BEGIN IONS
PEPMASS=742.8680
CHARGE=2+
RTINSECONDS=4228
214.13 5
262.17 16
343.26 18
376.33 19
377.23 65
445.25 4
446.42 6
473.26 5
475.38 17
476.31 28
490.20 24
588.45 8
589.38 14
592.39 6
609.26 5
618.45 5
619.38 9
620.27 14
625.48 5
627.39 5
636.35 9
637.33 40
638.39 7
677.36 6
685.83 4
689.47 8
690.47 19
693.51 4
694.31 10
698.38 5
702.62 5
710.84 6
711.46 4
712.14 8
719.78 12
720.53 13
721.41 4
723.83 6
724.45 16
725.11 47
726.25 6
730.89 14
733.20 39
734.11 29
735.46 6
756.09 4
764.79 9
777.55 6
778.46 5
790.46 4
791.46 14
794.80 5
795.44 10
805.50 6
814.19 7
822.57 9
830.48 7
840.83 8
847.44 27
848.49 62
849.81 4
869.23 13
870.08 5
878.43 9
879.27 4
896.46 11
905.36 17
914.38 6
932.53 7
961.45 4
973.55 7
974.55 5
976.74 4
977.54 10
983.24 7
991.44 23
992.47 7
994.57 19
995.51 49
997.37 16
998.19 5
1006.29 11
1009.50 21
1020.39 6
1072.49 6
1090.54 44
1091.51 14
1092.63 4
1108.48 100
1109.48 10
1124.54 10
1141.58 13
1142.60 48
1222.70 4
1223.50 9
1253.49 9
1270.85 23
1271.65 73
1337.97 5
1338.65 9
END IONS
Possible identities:
- NVEFFGTTLVN[Deamidated]DK	95%
Elemental formula: C67H101N15O23
Calculated monoisotopic mass: 1483.7195 Da
Precursor error: +1.3 ppm
Backbone bonds with an ion: 12 of 12
Source protein: Biopolymer transport protein ExbD/TolR (BatF92_33550, A0A139JTP0)
Residues: 110-122
Precursor neutral mass: 1483.721 Da
Stretches of unproven order: none
Fragment annotation:
262.17,y2 +DK
377.23,y3 +N[Deamidated]
476.31,y4 +V
589.38,y5 +L
690.47,y6 +T
791.46,y7 +T
848.49,y8 +G
995.51,y9 +F
1142.60,y10 +F
1271.65,y11 +E
636.35,y11++
685.83,y12++ +V
214.13,b2 +NV
343.26,b3 +E
490.20,b4 +F
637.33,b5 +F
694.31,b6 +G
795.44,b7 +T
896.46,b8 +T
1009.50,b9 +L
1108.48,b10 +V
1223.50,b11 +N[Deamidated]
1338.65,b12 +D
830.48,y8-H2O
977.54,y9-H2O
473.26,b4-NH3
619.38,b5-H2O
620.27,b5-NH3
677.36,b6-NH3
878.43,b8-H2O
991.44,b9-H2O
1090.54,b10-H2O
609.26,a5
638.39,b5 isotope
879.27,b8-H2O isotope
1091.51,b10-H2O isotope
1109.48,b10 isotope

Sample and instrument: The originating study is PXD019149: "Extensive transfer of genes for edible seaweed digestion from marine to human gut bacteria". Taxon: Bacteroides thetaiotaomicron. Recorded for this sample: strain: 3731. Protease: trypsin. The spectra come from LTQ Orbitrap Classic, and fragmentation was by CID. Expect fragment mass errors of up to 0.5 m/z.